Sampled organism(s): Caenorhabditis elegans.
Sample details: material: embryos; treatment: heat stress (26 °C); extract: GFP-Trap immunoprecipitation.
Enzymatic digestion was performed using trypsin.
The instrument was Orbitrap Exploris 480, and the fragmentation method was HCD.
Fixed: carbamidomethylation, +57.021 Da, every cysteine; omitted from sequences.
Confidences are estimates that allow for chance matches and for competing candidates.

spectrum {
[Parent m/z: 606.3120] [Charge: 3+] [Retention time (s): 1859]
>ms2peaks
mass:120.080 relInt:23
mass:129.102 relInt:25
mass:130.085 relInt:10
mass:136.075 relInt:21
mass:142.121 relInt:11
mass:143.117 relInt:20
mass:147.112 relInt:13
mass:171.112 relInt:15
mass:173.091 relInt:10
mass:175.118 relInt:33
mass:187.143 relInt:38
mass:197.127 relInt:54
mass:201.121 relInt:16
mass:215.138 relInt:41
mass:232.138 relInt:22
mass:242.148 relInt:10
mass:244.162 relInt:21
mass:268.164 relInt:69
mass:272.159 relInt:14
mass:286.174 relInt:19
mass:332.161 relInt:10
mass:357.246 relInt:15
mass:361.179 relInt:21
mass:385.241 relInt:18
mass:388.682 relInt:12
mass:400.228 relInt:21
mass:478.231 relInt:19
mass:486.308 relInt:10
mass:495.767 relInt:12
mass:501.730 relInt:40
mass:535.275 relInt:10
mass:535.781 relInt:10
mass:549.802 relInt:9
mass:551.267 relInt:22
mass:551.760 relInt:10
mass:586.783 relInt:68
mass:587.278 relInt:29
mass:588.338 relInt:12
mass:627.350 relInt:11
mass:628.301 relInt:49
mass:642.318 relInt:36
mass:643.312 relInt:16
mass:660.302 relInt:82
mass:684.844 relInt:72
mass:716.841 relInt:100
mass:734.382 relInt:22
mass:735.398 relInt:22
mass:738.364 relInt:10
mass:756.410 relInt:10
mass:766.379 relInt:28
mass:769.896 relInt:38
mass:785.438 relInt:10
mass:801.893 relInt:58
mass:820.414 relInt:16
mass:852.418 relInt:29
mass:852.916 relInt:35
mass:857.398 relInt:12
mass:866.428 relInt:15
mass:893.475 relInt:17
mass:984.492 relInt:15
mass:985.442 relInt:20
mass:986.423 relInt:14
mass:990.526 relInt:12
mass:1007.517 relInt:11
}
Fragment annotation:
* 175.118 = y1
* 232.138 = y2
* 361.179 = y3
* 388.682 = y7 2+
* 501.730 = y9 2+
* 551.267 = y10 2+
* 586.783 = y11 2+
* 660.302 = y12 2+
* 716.841 = y13 2+
* 766.379 = y14 2+
* 801.893 = y15 2+
* 852.418 = y16 2+
* 215.138 = b2
* 286.174 = b3
* 385.241 = b4
* 628.301 = y12-CH4SO 2+
* 684.844 = y13-CH4SO 2+
* 769.896 = y15-CH4SO 2+
* 820.414 = y16-CH4SO 2+
* 197.127 = b2-H2O
* 268.164 = b3-H2O
* 627.350 = b6-H2O
* 187.143 = a2
* 357.246 = a4
* 143.117 = internal AV-CO
* 171.112 = internal AV
* 173.091 = internal TA
* 272.159 = internal TAV
* 332.161 = internal LM(ox)A
* 852.916 = y16 2+ iso1
Peptide candidates:
1. ITAVLM(ox)AVPEGSRDEGR (0.99)
PTMs: oxidation on M6 | Molecular formula: C75H129N23O27S | Monoisotopic mass: 1815.9149 Da | Precursor error: -0.4 ppm | Intensity explained: 67% | Backbone bonds with an ion: 12 of 16 | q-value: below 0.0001 | Protein match: Replication protein A C-terminal domain-containing protein (rpa-2, Q95Y97) | Protein's organism: Caenorhabditis elegans | Neutral mass: 1815.914 Da | Order taken from the database: P9-E10, G11-D14